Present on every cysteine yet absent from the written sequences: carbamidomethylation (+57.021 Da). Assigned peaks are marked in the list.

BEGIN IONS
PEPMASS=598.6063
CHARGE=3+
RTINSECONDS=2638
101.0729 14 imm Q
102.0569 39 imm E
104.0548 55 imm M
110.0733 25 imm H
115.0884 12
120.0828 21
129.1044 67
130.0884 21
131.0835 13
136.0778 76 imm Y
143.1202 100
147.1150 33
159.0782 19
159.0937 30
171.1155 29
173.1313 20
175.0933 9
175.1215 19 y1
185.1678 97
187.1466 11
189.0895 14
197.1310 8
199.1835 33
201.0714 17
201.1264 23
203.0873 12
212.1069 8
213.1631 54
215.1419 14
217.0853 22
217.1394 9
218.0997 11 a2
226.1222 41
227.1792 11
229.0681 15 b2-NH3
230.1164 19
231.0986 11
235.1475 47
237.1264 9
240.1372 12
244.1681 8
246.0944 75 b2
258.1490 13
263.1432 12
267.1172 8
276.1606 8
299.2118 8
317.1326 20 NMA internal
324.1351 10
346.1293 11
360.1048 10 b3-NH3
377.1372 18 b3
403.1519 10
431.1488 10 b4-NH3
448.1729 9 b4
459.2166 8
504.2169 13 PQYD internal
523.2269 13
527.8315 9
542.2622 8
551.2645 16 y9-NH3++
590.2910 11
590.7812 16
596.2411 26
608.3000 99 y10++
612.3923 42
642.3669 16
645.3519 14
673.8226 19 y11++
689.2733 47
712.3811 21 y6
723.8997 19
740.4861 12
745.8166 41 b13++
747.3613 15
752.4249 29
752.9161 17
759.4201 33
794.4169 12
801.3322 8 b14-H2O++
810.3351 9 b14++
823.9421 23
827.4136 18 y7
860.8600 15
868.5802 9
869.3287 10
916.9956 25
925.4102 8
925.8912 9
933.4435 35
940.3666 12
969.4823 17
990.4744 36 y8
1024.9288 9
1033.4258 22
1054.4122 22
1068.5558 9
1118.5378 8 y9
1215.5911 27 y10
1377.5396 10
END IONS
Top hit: MNMAMPQYDIGHTER [almost certain]
Chemical formula: C74H116N22O24S3; Theoretical neutral mass: 1792.7695 Da; Precursor error: +15.4 ppm; Share of listed intensity explained: 32%; Backbone bonds with an ion: 10 of 14; Protein: Coproporphyrinogen III oxidase (hemG, A0A1D2L3L6); Position in protein: 396-410; Protein's organism: Brochothrix thermosphacta

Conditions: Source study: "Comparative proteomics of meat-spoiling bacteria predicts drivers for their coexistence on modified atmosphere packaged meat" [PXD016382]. Sample details: material: bacterial cells; medium: meat simulation medium; time: exponential growth phase. Proteolysis: trypsin. The mass spectrometer used was Q Exactive HF-X, with HCD as the fragmentation method.